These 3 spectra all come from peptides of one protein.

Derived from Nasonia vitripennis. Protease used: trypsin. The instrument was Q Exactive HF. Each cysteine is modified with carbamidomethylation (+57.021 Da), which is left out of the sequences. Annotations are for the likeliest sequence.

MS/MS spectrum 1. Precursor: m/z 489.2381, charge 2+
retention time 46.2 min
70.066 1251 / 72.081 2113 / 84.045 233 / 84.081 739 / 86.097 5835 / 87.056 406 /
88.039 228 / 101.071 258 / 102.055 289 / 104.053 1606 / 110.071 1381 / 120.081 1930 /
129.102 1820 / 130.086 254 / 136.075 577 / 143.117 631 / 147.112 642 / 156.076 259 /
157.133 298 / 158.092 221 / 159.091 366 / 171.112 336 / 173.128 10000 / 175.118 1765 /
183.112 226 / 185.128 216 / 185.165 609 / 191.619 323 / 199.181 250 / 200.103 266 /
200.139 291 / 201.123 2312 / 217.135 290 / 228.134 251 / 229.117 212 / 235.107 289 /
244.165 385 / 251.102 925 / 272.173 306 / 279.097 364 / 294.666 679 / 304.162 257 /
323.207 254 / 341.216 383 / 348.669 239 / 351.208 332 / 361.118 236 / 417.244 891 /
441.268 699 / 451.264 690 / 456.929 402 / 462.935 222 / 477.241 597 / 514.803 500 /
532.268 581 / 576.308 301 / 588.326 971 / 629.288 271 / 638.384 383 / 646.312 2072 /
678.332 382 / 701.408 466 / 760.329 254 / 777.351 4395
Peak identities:
mz,ion
175.12,y1 +R
304.16,y2 +E
417.24,y3 +L
532.27,y4 +D
646.31,y5 +N
777.35,y6 +M
201.12,b2 +SI
158.09,y1-NH3
629.29,y5-NH3
760.33,y6-NH3
183.11,b2-H2O
173.13,a2
229.12,DL internal
361.12,MND internal
84.05,immonium E-H2O
86.10,immonium L/I
87.06,immonium N
88.04,immonium D
102.06,immonium E
104.05,immonium M
Peptide call: SIMNDLER, 0.99

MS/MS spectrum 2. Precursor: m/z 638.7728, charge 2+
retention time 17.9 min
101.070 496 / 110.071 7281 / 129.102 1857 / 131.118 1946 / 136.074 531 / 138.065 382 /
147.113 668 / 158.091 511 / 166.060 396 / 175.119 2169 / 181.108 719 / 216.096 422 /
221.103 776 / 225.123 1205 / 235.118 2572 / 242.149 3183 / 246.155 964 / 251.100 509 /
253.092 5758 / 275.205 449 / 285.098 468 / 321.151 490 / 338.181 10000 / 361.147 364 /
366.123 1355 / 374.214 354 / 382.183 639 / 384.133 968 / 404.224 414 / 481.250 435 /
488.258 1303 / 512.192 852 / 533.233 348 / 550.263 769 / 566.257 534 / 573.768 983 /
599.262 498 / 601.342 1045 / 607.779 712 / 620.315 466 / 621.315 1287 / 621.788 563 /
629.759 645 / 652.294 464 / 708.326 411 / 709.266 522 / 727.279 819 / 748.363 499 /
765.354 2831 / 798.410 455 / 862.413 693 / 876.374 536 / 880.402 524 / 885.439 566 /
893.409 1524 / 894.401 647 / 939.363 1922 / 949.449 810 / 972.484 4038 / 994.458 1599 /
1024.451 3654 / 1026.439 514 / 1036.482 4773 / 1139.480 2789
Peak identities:
mz,ion
175.12,y1 +R
338.18,y2 +Y
550.26,y4 +PD
708.33,y6 +SA
765.35,y7 +G
893.41,y8 +Q
1024.45,y9 +M
1139.48,y10 +D
253.09,b2 +HD
384.13,b3 +M
512.19,b4 +Q
727.28,b7 +GSA
939.36,b9 +PD
158.09,y1-NH3
533.23,y4-NH3
366.12,b3-H2O
709.27,b7-H2O
216.10,GSA internal
101.07,immonium Q
110.07,immonium H
136.07,immonium Y
Peptide call: HDMQGSAPDYR, 0.99
Likely interfering peptide: IQSSNM(+15.99)LNQAR, charge 2, m/z 639.31; its peaks: b2 242.15, y2 246.16, y3 374.21, y4 488.26, y5 601.34, y7 862.41, y8 949.45, y9 1036.48

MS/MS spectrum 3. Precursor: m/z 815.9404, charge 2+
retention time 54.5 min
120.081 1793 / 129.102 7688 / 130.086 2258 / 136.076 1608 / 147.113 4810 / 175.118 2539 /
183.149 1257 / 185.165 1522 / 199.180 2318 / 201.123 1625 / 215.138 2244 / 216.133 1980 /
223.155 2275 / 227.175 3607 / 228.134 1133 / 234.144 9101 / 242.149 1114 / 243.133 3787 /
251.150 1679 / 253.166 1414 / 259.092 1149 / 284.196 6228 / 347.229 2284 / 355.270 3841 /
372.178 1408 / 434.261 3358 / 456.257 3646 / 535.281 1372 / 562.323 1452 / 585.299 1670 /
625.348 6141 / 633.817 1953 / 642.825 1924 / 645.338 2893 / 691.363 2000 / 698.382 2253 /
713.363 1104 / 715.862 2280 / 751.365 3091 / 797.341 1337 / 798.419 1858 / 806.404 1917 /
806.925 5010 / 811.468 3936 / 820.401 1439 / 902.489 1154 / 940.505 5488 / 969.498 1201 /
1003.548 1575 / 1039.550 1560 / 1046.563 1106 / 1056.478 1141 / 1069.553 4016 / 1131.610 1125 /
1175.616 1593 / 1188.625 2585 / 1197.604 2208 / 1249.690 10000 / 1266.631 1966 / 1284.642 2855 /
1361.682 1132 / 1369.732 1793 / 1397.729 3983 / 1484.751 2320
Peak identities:
mz,ion
147.11,y1 +K
234.14,y2 +S
347.23,y3 +L
434.26,y4 +S
562.32,y5 +Q
691.36,y6 +E
820.40,y7 +E
1175.62,y10 +ELL
1361.68,y12 +AD
456.26,b4
585.30,b5 +E
698.38,b6 +L
811.47,b7 +L
940.51,b8 +E
1069.55,b9 +E
535.28,b9++
1197.60,b10 +Q
1284.64,b11 +S
642.83,b11++
1397.73,b12 +L
1484.75,b13 +S
129.10,y1-H2O
130.09,y1-NH3
216.13,y2-H2O
253.17,b2-NH3
1266.63,b11-H2O
633.82,b11-H2O++
1369.73,a12
806.93,prec-H2O++
199.18,LL-CO internal
201.12,SL internal
215.14,EL-CO internal
227.18,LL internal
243.13,EL internal
259.09,EE internal
372.18,LEE internal
Peptide call: LRADELLEEQSLSK, 0.90

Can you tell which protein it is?
Aromatic-L-amino-acid decarboxylase (100119990, A0A7M7G4B6).

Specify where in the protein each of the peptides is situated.
SIMNDLER (56-63), HDMQGSAPDYR (336-346), LRADELLEEQSLSK (468-481).

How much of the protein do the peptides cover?
33 of 481 residues covered (7%).